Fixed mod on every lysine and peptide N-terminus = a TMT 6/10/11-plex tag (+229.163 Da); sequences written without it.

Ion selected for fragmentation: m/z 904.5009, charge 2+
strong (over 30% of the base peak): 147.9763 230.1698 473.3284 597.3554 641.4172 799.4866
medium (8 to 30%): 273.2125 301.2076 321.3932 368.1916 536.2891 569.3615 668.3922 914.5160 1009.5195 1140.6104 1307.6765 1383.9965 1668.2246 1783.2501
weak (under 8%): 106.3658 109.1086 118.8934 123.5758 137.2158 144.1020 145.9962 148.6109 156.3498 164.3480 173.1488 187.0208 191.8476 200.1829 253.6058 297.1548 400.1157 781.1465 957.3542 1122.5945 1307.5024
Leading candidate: APAQAPEN[Deamidated]GTPAPK
Match probability: 99%
Runners-up: none in contention
Modifications: deamidation on N8; Theoretical neutral mass: 1806.9882 Da; Explained intensity: 57%; Backbone bonds with an ion: 7 of 13; Protein match: MYB binding protein 1a (MYBBP1A, A0A8C0RN57); Taxon: Canis lupus; Precursor neutral mass: 1806.987 Da; Residues whose order the peaks leave open: P2-Q4, P6-E7, G9-T10, P11-A12, P13-K14
Assignments: 230.17 tag ion, 273.21 a1, 297.15 int(PAQ), 301.21 b1, 368.19 int(PAQA), 473.33 y2, 569.36 a4, 597.36 b4, 641.42 y4, 668.39 b5, 799.49 y6, 914.52 y7, 1009.52 b8, 1122.59 y9-H2O, 1140.61 y9

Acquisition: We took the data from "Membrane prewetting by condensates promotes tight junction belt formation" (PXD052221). The sample analysed here came from Canis lupus familiaris. Sample conditions: strain: MDCK-II. The digest was prepared with trypsin. For these measurements the instrument was Orbitrap Fusion Lumos.